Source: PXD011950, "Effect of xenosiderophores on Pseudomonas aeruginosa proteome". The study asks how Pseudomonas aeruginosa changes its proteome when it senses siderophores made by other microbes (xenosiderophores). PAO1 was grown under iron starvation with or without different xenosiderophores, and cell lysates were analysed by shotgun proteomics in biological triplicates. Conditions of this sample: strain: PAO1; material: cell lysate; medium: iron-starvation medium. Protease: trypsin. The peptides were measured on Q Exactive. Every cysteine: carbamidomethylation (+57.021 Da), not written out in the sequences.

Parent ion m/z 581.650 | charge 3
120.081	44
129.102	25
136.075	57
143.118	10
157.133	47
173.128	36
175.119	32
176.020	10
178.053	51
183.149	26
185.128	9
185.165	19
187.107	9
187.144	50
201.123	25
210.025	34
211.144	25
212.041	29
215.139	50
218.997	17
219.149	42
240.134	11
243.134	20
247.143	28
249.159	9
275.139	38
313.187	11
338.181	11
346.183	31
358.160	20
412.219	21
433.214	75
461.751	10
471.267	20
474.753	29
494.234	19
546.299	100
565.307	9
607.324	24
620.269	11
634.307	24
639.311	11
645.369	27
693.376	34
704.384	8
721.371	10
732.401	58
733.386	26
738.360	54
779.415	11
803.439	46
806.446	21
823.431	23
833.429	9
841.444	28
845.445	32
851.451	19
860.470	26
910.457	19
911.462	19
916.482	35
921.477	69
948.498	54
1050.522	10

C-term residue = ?
Arginine, symbol R.

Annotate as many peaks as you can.
| m/z | ion |
|---|---|
| 175.12 | y1 |
| 346.18 | y3 |
| 433.21 | y4 |
| 546.30 | y5 |
| 645.37 | y6 |
| 732.40 | y7 |
| 803.44 | y8 |
| 185.13 | b2 |
| 313.19 | b3 |
| 841.44 | b8 |
| 607.32 | y12-H2O^2 |
| 823.43 | b8-H2O |
| 157.13 | a2 |

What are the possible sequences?
1. AIQQADLTVASVLSGNR | 0.99

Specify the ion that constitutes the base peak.
That peak, m/z 546.299, is y5: the last 5 residues (LSGNR), charge 1+.

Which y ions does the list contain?
y1, y3, y4, y5, y6, y7 and y8.

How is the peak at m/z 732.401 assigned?
Peak m/z 732.401 -> y7: the last 7 residues (SVLSGNR), charge 1+.

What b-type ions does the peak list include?
b2, b3 and b8.